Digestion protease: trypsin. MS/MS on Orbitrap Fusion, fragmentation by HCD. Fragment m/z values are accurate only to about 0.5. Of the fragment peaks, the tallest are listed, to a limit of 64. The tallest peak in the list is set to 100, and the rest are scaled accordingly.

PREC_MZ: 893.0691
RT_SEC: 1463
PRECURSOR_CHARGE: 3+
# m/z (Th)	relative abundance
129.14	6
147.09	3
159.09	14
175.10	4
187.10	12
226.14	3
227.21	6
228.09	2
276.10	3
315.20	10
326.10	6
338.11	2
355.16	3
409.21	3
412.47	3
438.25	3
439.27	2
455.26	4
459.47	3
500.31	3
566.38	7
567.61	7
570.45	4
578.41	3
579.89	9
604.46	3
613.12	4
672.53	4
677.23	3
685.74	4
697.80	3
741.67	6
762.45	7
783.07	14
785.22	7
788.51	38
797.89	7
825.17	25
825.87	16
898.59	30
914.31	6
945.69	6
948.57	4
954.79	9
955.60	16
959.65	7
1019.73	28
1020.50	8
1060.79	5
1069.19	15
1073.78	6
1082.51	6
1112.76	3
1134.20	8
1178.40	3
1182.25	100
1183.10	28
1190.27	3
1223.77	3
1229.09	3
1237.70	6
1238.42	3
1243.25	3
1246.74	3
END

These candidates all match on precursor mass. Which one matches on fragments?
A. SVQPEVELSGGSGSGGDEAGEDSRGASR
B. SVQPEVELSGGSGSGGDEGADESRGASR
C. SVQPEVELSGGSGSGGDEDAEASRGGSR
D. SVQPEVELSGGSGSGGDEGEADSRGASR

Selected: B, SVQPEVELSGGSGSGGDEGADESRGASR. Matches among the b and y ions: 14 for A, 16 for B, 13 for C and 14 for D.

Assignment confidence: secure
Ions assigned:
| m/z | ion |
|---|---|
| 175.10 | y1 +R |
| 762.45 | y7 |
| 948.57 | y9 +AD |
| 797.89 | y17++ |
| 898.59 | y20++ +SGG |
| 954.79 | y21++ +L |
| 1019.73 | y22++ +E |
| 1069.19 | y23++ +V |
| 1182.25 | y25++ +PE |
| 788.51 | y25+++ |
| 187.10 | b2 +SV |
| 315.20 | b3 +Q |
| 825.17 | y26-H2O+++ |
| 159.09 | a2 |